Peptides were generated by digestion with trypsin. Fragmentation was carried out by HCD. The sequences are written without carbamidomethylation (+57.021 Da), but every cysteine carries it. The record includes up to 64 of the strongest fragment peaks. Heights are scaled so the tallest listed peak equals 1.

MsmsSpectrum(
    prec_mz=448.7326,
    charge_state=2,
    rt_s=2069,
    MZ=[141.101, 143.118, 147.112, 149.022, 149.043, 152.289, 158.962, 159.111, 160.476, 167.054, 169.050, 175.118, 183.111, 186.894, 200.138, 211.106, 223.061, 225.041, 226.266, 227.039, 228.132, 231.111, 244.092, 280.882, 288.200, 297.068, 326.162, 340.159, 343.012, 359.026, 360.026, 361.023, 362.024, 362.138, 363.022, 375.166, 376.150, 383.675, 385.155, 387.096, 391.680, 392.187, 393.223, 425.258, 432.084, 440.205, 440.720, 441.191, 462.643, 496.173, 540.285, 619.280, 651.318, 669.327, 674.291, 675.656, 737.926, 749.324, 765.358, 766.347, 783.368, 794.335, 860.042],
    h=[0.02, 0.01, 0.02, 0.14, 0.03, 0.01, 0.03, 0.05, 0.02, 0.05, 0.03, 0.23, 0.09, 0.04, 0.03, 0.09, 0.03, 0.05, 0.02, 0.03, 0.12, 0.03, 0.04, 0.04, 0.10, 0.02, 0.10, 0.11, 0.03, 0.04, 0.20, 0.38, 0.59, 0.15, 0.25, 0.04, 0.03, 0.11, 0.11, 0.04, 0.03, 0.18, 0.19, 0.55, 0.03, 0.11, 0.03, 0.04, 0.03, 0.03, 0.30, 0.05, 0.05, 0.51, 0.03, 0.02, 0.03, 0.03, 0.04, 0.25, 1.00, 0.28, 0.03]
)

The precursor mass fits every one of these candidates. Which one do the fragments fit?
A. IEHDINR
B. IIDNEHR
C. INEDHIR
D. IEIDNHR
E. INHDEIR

Answer: C, INEDHIR. A count of matched b and y ions gives 3 for A, 3 for B, 8 for C, 3 for D and 6 for E.

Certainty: very strong
Peak assignments: {"y1": 175.118, "a2": 200.138, "b2-NH3": 211.106, "b2": 228.132, "int(NE)": 244.092, "y2": 288.200, "y5-H2O^2": 326.162, "y6-NH3^2": 383.675, "y6^2": 392.187, "y3": 425.258, "int(NEDH)": 496.173, "y4": 540.285, "y5-H2O": 651.318, "y5": 669.327, "y6-H2O": 765.358, "y6-NH3": 766.347, "y6": 783.368}